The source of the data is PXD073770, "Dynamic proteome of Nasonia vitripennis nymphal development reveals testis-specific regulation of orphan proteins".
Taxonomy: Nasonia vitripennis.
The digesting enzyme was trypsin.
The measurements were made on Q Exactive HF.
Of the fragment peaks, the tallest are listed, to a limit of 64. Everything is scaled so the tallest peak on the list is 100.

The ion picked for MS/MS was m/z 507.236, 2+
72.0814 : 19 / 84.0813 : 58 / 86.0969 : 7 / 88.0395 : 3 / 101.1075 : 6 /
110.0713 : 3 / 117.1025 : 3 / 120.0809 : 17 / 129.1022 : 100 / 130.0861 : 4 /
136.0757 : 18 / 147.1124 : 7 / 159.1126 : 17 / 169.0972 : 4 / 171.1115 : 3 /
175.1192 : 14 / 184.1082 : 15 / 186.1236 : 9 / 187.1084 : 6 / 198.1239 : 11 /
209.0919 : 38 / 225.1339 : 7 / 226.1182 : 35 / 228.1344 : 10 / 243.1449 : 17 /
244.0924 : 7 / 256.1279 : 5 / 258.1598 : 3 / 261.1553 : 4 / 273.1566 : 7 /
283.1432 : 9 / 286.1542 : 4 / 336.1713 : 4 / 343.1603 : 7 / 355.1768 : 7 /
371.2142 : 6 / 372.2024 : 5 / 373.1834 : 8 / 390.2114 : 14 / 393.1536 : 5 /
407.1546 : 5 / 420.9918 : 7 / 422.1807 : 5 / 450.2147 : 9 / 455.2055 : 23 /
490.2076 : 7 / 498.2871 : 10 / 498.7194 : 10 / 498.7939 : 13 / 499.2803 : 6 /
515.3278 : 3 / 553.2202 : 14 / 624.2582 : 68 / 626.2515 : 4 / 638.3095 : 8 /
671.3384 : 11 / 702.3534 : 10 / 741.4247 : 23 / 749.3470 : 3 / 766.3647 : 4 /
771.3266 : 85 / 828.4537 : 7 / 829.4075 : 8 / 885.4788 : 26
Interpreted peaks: 175.1192 = y1 +R, 422.1807 = y3 +C(cam)S, 553.2202 = y4 +M, 624.2582 = y5 +A, 771.3266 = y6 +F, 450.2147 = y7++ +K, 243.1449 = b2 +NK, 390.2114 = b3 +F, 225.1339 = b2-H2O, 226.1182 = b2-NH3, 372.2024 = b3-H2O, 373.1834 = b3-NH3, 498.7194 = p-NH3++, 84.0813 = immonium K-NH3, 101.1075 = immonium K, 120.0809 = immonium F
Rank 1: NKFAMC(cam)SR, very high
Chemical formula: C41H68N14O12S2
Theoretical neutral mass: 1012.4583 Da
Intensity explained: 42%
Backbone bonds with an ion: 6 of 7
From protein: Uncharacterized protein (A0A7M7Q3P4)
Protein positions: 1035-1042
Precursor neutral mass: 1012.457 Da
Order taken from the database: C6-S7
Probable co-eluting peptide: KGSPEQVLR/2 at m/z 507.29, with 186.1236 = b2, 273.1566 = b3, 515.3278 = y4, 741.4247 = y6, 828.4537 = y7, 885.4788 = y8